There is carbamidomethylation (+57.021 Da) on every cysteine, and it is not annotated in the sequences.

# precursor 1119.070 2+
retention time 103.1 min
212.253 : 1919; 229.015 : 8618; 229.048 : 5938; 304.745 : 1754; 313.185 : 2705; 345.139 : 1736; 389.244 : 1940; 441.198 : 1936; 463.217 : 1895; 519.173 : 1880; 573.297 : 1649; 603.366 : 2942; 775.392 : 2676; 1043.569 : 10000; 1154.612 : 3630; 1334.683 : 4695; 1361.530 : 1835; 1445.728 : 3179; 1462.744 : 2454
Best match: AIQTDFVQYQPDLDTILEK
How sure: 90%
Not ruled out: none
Mods: none
Calculated mass: 2236.1263 Da
Bond coverage: 6 of 18
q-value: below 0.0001
Measured neutral mass: 2236.125 Da
Order not shown by the fragments: A1-Q3, T4-V7, Y9-Q10, P11-D14, T15-I16, L17-K19
Explained peaks:
b3 313.185
QTD internal 345.139
y3 389.244
PDLD internal 441.198
TDFV internal 463.217
y5 603.366
b7 775.392
y9 1043.569
y10-17 1154.612
y11 1334.683
y12-17 1445.728
y12 1462.744

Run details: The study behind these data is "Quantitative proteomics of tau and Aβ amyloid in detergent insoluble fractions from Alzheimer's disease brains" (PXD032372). Sample origin: Homo sapiens. Conditions of this sample: material: frontal cortex; clinical group: Alzheimer's disease. The protease here was trypsin. The peptide ions were fragmented by HCD; the mass spectrometer was Orbitrap Eclipse.